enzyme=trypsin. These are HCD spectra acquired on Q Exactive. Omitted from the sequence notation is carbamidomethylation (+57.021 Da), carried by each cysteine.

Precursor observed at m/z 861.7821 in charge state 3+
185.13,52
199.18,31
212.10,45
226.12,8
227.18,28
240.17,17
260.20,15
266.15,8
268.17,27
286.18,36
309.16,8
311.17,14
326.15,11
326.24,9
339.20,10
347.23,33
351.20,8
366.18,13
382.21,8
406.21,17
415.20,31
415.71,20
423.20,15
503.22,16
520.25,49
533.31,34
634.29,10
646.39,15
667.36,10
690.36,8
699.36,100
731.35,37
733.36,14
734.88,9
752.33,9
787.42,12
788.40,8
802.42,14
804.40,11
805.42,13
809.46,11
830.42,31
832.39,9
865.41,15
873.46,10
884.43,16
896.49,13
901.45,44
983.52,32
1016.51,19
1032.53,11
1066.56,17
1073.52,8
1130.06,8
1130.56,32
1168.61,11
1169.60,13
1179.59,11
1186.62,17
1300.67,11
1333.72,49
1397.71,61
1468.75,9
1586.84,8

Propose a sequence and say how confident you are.
IATPPPNNPNVAPGIM(ox)SSYIWSLK
P(correct): 0.99

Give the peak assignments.
b2+ 185.13; PN internal 212.10; APG internal 226.12; y2+ 260.20; b3-H2O+ 268.17; b3+ 286.18; PPN internal 309.16; PNV internal 311.17; PNN internal 326.15; APGI internal 339.20; y3+ 347.23; PNVA internal 382.21; PPPN internal 406.21; PGIM(ox) internal 415.20; PPNN internal 423.20; PPPNN internal 520.25; y4+ 533.31; PPNNPN internal 634.29; y5+ 646.39; y12-CH4SO++ 667.36; y12++ 699.36; y13++ 734.88; b8-H2O+ 787.42; b8+ 805.42; y6+ 809.46; y7+ 896.49; y8+ 983.52; b10+ 1016.51; y9-CH4SO+ 1066.56; y9+ 1130.56; b12-H2O+ 1168.61; b12-NH3+ 1169.60; b12+ 1186.62; y11+ 1300.67; y12-CH4SO+ 1333.72; y12+ 1397.71; y13+ 1468.75

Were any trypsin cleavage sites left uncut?
Count: 0.

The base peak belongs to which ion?
The signal at m/z 699.36 is annotated y12++: the last 12 residues (PGIMSSYIWSLK), charge 2+.

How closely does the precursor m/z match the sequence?
The theoretical m/z is 861.7807, which gives an error of +1.6 ppm.

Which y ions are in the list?
y2, y3, y4, y5, y6, y7, y8, y9, y11, y12 and y13.